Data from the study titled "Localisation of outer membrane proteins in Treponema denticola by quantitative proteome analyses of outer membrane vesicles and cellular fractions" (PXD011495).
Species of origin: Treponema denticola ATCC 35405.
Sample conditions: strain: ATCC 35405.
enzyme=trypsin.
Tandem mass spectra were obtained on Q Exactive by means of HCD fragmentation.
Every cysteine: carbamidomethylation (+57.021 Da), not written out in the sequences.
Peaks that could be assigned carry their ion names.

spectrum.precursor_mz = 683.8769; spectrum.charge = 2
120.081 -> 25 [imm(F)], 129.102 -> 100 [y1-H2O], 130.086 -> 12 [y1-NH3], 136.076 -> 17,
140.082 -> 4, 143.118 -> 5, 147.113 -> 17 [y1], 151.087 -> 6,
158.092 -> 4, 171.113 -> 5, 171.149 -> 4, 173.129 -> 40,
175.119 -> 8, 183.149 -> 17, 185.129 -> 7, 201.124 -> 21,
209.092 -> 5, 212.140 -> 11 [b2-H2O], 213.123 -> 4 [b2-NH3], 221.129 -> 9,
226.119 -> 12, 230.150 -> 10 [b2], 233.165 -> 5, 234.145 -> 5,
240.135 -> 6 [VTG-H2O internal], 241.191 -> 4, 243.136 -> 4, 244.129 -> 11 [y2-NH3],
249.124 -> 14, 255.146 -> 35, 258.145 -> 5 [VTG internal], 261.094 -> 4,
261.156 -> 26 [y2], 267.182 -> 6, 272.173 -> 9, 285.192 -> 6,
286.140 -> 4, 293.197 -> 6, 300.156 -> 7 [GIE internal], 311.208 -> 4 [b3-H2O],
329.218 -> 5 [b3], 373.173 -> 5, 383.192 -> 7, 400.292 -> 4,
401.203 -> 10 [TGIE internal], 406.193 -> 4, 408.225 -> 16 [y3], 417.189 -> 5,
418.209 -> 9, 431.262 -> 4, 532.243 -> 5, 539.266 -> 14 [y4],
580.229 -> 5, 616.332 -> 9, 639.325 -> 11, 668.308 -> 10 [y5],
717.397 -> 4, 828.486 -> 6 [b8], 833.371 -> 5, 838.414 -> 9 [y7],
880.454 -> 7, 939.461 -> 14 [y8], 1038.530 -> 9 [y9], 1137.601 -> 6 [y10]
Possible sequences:
#1 KTVVTGIEMFNK: near certain
Mods: none; Calculated mass: 1365.7326 Da; Matched intensity: 49%; Bond coverage: 9 of 11; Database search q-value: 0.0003; Species: Treponema denticola; Stretches of unproven order: K1-T2, G6-I7